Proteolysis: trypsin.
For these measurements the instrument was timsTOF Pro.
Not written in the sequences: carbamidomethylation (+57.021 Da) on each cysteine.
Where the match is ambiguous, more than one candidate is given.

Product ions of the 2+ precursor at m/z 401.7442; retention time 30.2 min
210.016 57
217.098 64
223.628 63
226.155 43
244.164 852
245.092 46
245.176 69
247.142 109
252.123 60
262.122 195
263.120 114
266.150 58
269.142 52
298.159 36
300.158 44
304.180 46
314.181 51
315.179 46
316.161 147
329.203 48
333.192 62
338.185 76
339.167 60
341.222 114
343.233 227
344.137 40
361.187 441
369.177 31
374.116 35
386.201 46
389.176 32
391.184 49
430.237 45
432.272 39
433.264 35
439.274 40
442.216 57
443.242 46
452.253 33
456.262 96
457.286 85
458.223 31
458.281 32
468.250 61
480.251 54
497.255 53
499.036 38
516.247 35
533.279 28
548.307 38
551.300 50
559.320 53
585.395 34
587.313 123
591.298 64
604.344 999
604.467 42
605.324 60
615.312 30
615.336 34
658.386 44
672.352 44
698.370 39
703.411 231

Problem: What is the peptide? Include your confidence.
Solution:
1. VVFNVPK (0.98)

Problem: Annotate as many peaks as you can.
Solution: y2 (244.164) | y3 (343.233) | y5 (604.344) | y6 (703.411) | b5 (559.320) | y2-H2O (226.155) | y5-NH3 (587.313) | internal VF (247.142) | internal VFN (361.187)

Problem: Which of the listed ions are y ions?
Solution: y2, y3, y5 and y6.

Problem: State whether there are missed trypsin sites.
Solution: No missed sites.

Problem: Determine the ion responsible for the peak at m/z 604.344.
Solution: It is y5 at m/z 604.344: the last 5 residues (FNVPK), charge 1+.